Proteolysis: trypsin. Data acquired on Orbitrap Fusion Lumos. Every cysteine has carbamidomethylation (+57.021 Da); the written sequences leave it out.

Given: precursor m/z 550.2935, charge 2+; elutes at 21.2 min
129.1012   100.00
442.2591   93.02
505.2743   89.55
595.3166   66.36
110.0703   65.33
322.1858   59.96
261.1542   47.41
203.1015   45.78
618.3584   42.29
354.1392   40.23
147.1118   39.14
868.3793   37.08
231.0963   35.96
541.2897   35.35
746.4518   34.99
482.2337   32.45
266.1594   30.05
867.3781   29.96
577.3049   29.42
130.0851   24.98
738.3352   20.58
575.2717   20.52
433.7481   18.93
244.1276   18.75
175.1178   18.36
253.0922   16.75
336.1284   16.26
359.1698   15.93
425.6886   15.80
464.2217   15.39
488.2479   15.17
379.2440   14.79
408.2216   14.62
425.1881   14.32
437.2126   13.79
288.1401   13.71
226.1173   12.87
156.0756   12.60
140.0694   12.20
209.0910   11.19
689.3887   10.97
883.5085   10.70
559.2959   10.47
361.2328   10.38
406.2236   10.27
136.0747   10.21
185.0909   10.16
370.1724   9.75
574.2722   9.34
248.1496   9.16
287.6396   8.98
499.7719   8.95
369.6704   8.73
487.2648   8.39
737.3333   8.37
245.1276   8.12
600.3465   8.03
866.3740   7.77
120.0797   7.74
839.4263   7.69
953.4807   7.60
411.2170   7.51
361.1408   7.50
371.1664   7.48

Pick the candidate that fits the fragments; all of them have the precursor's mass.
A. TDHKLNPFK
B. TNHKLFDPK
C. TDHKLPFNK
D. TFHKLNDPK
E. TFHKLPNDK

TDHKLPFNK, option C.

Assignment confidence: very high, 99%
Peak assignments: immonium H = 110.07 | immonium F = 120.08 | y1-H2O = 129.10 | y1-NH3 = 130.09 | y1 = 147.11 | y2-NH3 = 244.13 | internal-PF = 245.13 | internal-DH = 253.09 | y2 = 261.15 | internal-HK = 266.16 | b3-H2O = 336.13 | b3 = 354.14 | internal-PFN = 359.17 | internal-HKL = 379.24 | y3 = 408.22 | b7-H2O^2+ = 411.22 | y7-NH3^2+ = 433.75 | y7^2+ = 442.26 | b4-H2O = 464.22 | b4 = 482.23 | y4-H2O = 487.26 | y4-NH3 = 488.25 | y8^2+ = 499.77 | y4 = 505.27 | precursor-H2O^2+ = 541.29 | b5-H2O = 577.30 | b5 = 595.32 | y5 = 618.36 | y6 = 746.45 | y7 = 883.51 | b8 = 953.48
Apparently also in the isolation window: TEEYHDFR/2 at m/z 548.73, with y1 = 175.12 | b2 = 231.10 | y2 = 322.19 | y3 = 437.21 | y4 = 574.27 | y5 = 737.33 | y6 = 866.37